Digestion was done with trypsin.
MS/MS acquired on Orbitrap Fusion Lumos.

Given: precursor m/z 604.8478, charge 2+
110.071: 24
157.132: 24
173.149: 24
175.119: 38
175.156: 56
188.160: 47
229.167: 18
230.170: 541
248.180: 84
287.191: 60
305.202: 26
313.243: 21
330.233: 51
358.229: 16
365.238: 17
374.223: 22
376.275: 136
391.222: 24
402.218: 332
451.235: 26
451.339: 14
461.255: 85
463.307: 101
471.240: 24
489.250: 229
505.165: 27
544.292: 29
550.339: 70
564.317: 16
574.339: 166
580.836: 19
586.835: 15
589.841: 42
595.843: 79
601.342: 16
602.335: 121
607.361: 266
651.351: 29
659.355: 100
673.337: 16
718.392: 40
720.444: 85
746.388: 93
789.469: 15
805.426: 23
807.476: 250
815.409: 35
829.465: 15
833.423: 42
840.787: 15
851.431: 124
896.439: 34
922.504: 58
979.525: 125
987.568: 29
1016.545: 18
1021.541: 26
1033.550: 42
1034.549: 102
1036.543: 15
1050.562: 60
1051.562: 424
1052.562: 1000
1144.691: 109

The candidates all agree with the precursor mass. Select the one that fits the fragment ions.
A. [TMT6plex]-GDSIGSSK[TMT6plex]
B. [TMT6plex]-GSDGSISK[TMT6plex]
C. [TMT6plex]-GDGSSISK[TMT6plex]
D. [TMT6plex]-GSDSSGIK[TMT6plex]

Answer: A
Count of matched b and y ions: 14 for A, 9 for B, 8 for C and 7 for D.

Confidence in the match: 0.99
Peak assignments: 376.28 = y1; 463.31 = y2; 550.34 = y3; 607.36 = y4; 720.44 = y5; 807.48 = y6; 922.50 = y7; 287.19 = b1; 402.22 = b2; 489.25 = b3; 602.34 = b4; 659.36 = b5; 746.39 = b6; 833.42 = b7; 789.47 = y6-H2O; 471.24 = b3-H2O; 815.41 = b7-H2O; 374.22 = a2; 461.26 = a3; 574.34 = a4; 718.39 = a6; 805.43 = a7; 595.84 = p-H2O++; 230.17 = intact tag